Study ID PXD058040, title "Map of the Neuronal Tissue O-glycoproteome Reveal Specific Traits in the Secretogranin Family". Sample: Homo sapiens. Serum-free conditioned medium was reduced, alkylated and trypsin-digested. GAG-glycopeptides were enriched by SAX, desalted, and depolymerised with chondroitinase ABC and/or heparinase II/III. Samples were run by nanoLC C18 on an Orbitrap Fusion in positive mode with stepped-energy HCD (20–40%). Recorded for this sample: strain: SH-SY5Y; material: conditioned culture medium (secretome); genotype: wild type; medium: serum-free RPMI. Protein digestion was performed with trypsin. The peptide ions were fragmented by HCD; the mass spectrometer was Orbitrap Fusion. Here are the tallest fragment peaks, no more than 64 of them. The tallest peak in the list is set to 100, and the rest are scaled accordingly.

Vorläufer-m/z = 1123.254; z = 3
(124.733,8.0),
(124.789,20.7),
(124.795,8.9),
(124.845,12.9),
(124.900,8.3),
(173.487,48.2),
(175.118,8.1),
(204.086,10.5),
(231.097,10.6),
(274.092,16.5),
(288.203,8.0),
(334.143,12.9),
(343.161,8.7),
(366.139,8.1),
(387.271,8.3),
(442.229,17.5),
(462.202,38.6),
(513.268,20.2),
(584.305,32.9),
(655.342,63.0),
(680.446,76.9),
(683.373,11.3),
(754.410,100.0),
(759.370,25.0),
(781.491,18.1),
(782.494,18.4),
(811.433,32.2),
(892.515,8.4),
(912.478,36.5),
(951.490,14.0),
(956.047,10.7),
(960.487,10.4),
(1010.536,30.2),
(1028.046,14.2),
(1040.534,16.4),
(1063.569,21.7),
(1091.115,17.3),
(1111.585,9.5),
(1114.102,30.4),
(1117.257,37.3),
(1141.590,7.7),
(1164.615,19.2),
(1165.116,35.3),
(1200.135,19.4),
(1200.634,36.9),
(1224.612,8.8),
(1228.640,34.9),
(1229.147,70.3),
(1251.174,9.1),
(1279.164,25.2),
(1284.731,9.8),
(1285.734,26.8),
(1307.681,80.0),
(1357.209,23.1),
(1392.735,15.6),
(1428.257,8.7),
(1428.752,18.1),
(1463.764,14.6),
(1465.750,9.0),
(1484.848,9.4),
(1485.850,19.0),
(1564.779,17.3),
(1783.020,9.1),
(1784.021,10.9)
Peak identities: 175.118 [y1 +R] | 1028.046 [y21(2+)] | 1063.569 [y22(2+) +A] | 1114.102 [y23(2+) +T] | 1164.615 [y24(2+) +T] | 1200.135 [y25(2+) +A] | 1228.640 [y26(2+) +G] | 1279.164 [y27(2+) +T] | 1307.681 [y28(2+) +G] | 1357.209 [y29(2+) +V] | 1392.735 [y30(2+) +A] | 1428.257 [y31(2+) +A] | 1463.764 [y32(2+) +A] | 343.161 [b4] | 442.229 [b5 +V] | 513.268 [b6 +A] | 584.305 [b7 +A] | 655.342 [b8 +A] | 754.410 [b9 +V] | 811.433 [b10 +G] | 912.478 [b11 +T] | 1040.534 [b13 +GA] | 1141.590 [b14 +T] | 951.490 [b12-H2O] | 1224.612 [b15-H2O] | 1465.750 [b18-H2O] | 1117.257 [precursor-H2O(3+)] | 1165.116 [y24(2+)+i] | 1200.634 [y25(2+)+i] | 1229.147 [y26(2+)+i] | 1428.752 [y31(2+)+i]
Peptide matches:
* AAEAVAAAVGTGATTAAVM(+15.99)AAAGIAAIGPAKELEAER | 0.90
Elemental formula: C143H243N41O50S
Matched intensity: 61%
Backbone bonds with an ion: 14 of 36
Protein match: Microtubule-associated protein 1B (MAP1B, P46821)
Protein's organism: Homo sapiens
Measured neutral mass: 3366.740 Da
Order not shown by the fragments: A1-A4, A17-E36
Probable co-eluting peptide: M(+15.99)SVQPTVSLGGFEITPPVVLR, 2+, precursor 1122.11. Ions: 288.203 [y2] | 334.143 [b3] | 387.271 [y3] | 462.202 [b4] | 680.446 [y6] | 759.370 [b7] | 781.491 [y7] | 1284.731 [y12] | 1484.848 [y14]